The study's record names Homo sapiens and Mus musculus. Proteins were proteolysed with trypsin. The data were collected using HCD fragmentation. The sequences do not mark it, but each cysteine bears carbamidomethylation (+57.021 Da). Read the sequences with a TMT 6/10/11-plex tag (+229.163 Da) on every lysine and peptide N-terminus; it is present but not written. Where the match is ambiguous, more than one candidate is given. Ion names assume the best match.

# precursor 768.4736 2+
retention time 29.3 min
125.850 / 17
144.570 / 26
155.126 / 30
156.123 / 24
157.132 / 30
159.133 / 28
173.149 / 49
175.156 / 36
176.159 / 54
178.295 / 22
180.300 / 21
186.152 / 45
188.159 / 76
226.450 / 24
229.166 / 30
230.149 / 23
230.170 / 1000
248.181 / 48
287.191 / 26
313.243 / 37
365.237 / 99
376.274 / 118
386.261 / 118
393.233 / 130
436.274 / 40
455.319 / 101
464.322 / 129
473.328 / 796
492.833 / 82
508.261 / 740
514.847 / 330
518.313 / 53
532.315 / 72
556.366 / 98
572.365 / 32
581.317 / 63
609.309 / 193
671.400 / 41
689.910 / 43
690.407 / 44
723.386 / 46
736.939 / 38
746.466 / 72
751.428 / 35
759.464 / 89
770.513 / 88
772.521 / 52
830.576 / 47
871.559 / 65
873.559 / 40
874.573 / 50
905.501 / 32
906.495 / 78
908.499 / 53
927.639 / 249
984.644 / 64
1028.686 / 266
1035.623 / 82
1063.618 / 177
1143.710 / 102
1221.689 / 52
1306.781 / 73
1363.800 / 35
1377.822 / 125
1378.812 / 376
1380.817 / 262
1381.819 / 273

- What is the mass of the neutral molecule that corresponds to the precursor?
  1534.933 Da, where the mass equals 2 times (m/z − 1.00728).

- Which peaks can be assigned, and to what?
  {"376.274": "y1", "473.328": "y2", "927.639": "y4", "464.322": "y4++", "1028.686": "y5", "514.847": "y5++", "1143.710": "y6", "572.365": "y6++", "393.233": "b1", "508.261": "b2", "609.309": "b3", "1063.618": "b5", "532.315": "b5++", "455.319": "y2-H2O", "365.237": "a1", "581.317": "a3", "1035.623": "a5", "759.464": "parent-H2O++", "556.366": "int. TPK", "230.170": "cleaved tag"}

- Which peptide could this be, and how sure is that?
  YDTPKPK (prob. 99%)

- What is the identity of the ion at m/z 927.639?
  Ion: y4. m/z: 927.639. Corresponds to the last 4 residues (PKPK), charge 1+.